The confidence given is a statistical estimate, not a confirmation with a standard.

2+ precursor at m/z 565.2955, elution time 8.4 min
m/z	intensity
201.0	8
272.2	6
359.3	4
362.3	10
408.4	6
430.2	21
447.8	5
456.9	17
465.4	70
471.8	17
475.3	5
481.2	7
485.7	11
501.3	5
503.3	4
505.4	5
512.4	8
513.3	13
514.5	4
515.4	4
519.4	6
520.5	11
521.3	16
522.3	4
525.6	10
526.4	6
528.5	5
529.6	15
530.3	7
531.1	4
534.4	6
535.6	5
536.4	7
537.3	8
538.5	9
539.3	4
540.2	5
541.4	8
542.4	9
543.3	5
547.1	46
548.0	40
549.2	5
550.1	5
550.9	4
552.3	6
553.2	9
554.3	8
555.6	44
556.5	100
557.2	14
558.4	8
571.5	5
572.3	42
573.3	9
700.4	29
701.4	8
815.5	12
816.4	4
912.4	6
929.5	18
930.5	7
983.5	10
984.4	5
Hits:
1) AENDKPLSGAK (firm, 99%)
Modifications: none
Precursor mass error: -0.9 ppm
Intensity explained: 46%
Cleavages seen: 8 of 10
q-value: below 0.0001
Interpreted peaks:
201.0	8	b2
272.2	6	unknown
359.3	4	unknown
362.3	10	y4
408.4	6	y8 2+
430.2	21	b4
447.8	5	unknown
456.9	17	unknown
465.4	70	y9 2+
471.8	17	unknown
475.3	5	y5
481.2	7	unknown
485.7	11	unknown
501.3	5	unknown
503.3	4	unknown
505.4	5	unknown
512.4	8	unknown
513.3	13	unknown
514.5	4	unknown
515.4	4	unknown
519.4	6	unknown
520.5	11	unknown
521.3	16	unknown
522.3	4	unknown
525.6	10	unknown
526.4	6	unknown
528.5	5	unknown
529.6	15	unknown
530.3	7	unknown
531.1	4	unknown
534.4	6	unknown
535.6	5	unknown
536.4	7	unknown
537.3	8	unknown
538.5	9	unknown
539.3	4	unknown
540.2	5	b5-H2O
541.4	8	unknown
542.4	9	unknown
543.3	5	unknown
547.1	46	unknown
548.0	40	unknown
549.2	5	unknown
550.1	5	unknown
550.9	4	unknown
552.3	6	unknown
553.2	9	unknown
554.3	8	unknown
555.6	44	unknown
556.5	100	parent-H2O 2+
557.2	14	unknown
558.4	8	unknown
571.5	5	unknown
572.3	42	y6
573.3	9	y6 13C
700.4	29	y7
701.4	8	y7 13C
815.5	12	y8
816.4	4	y8 13C
912.4	6	b9
929.5	18	y9
930.5	7	y9 13C
983.5	10	b10
984.4	5	b10 13C

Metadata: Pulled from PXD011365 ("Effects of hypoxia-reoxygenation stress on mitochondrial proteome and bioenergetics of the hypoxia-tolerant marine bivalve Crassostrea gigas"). The sample was prepared from Magallana gigas. Sample details: material: gill mitochondria; extract: phosphoprotein-enriched mitochondrial proteins. Digestion protease: trypsin. Fragmentation type: CID. Expect fragment mass errors of up to 0.5 m/z.